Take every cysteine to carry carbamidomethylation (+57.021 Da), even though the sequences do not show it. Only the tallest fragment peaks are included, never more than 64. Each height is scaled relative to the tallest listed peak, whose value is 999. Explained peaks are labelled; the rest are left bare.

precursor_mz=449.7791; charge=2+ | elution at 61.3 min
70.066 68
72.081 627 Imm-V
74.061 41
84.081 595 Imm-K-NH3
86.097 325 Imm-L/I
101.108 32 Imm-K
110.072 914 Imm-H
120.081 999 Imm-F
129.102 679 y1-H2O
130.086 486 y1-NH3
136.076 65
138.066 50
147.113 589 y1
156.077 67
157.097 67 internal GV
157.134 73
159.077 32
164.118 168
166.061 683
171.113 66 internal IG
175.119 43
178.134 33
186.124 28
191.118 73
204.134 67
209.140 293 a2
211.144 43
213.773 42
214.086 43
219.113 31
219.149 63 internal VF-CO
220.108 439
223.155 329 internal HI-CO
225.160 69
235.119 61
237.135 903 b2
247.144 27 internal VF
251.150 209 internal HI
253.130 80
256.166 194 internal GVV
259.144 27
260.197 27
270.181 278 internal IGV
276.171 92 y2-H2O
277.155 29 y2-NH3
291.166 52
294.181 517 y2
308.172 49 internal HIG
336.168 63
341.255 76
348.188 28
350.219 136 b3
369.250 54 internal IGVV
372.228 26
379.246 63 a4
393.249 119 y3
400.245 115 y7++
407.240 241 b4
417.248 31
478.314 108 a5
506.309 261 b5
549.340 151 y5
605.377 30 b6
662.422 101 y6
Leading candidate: VHIGVVFK (confidence 99%)
Elemental formula: C44H71N11O9
Error: +0.0 ppm
Cleavages seen: 7 of 7
Residues whose order the peaks leave open: none

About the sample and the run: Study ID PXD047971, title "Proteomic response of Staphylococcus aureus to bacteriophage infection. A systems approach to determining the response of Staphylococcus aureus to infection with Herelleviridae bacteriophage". The sample derives from Staphylococcus aureus. Conditions of this sample: strain: SA191REV (sequence type 239); material: cells; medium: LB. The enzyme used for digestion was trypsin. Mass spectrometer: Q Exactive HF.